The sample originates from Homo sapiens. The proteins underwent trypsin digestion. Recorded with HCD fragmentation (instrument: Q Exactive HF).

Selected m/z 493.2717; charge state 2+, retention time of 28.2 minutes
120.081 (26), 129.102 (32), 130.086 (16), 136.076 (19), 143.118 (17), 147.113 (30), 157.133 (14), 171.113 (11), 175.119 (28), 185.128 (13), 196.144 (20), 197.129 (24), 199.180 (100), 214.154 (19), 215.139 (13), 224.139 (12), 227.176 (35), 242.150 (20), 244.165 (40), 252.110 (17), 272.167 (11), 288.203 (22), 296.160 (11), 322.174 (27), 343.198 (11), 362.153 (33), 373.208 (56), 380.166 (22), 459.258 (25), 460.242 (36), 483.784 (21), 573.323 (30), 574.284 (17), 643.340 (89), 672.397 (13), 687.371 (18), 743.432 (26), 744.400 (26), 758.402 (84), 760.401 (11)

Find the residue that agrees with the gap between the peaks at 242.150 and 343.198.
The gap equals 101.048 and corresponds to threonine (T), which has a residue mass of 101.048.

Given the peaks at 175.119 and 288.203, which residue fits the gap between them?
A gap of 113.084 fits leucine or isoleucine (L/I), residue mass 113.084.

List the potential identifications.
QLTPEELR (confidence 0.95)

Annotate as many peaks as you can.
643.340 y5, 175.119 y1, 322.174 y5++, 288.203 y2, 242.150 b2, 214.154 a2, 224.139 b2-H2O, 343.198 b3